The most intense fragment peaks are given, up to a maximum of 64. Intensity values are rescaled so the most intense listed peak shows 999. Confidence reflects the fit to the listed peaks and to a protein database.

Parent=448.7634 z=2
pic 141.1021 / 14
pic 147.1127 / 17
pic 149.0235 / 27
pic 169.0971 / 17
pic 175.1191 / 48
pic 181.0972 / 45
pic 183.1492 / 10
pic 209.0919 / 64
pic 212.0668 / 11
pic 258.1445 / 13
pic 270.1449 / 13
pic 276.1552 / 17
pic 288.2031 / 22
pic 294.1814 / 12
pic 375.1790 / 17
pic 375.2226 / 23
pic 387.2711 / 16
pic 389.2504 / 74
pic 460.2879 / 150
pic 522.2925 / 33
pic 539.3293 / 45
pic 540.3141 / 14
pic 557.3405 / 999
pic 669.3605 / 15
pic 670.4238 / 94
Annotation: 175.1191 (y1 +R), 288.2031 (y2 +L), 389.2504 (y3 +T), 460.2879 (y4 +A), 557.3405 (y5 +P), 670.4238 (y6 +L), 539.3293 (y5-H2O), 540.3141 (y5-NH3), 209.0919 (b2-H2O), 141.1021 (internal-PA-CO), 169.0971 (internal-PA), 270.1449 (internal-PAT)
Ranked matches:
- EPLPATLR (99%)
Chemical formula: C40H69N11O12; Calculated mass: 895.5127 Da; Error: -0.5 ppm; Bonds covered: 6 of 7; From protein: RNA cytosine C(5)-methyltransferase NSUN2 (Nsun2, Q1HFZ0); Precursor neutral mass: 895.512 Da

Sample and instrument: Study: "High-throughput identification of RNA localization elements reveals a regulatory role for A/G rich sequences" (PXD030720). Sample origin: Mus musculus. Experimental condition: material: RNA pull-down eluate from differentiated neuronal cell lysate; extract: desthiobiotinylated RNA affinity purification. Protease: trypsin. Instrument of acquisition: Q Exactive HF. Note that fragments of known charge are reported as if singly charged.